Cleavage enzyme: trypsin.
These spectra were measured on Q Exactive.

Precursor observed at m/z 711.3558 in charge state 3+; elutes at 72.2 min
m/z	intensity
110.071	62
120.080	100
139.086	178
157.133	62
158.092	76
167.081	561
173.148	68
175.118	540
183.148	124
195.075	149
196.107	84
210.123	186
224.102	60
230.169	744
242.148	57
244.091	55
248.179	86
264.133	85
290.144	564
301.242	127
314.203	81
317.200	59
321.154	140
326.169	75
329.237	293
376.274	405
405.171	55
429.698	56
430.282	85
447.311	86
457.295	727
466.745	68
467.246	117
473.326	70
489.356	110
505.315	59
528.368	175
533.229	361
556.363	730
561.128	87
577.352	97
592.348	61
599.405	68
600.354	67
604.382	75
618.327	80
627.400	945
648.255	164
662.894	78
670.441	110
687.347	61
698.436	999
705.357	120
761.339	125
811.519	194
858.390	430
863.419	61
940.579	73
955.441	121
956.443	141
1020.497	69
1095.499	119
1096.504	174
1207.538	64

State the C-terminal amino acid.
Residue: arginine (R).

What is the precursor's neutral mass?
2131.046 Da, obtained as 3 × (m/z − 1.00728).

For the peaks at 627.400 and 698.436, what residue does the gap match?
The difference is 71.036, which corresponds to alanine (A), residue mass 71.037.

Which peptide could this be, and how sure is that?
[TMT6plex]-VQVAALQAS[Phospho]PPLDQDDR 99%

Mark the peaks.
175.118 y1
290.144 y2
405.171 y3
533.229 y4
648.255 y5
761.339 y6
858.390 y7
429.698 y7++
955.441 y8
329.237 b1
457.295 b2
556.363 b3
627.400 b4
698.436 b5
811.519 b6
158.092 y1-NH3
1095.499 y10-H3PO4
301.242 a1
528.368 a3
599.405 a4
670.441 a5
705.357 parent-H2O+++
242.148 LQ internal
244.091 DQ internal
326.169 PLD internal
230.169 tag ion
956.443 y8 M+1

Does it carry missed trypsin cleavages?
No site was missed.

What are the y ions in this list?
y1, y2, y3, y4, y5, y6, y7 and y8.

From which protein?
Tight junction protein 2 (TJP2, Q9UDY2), residues 122 to 138.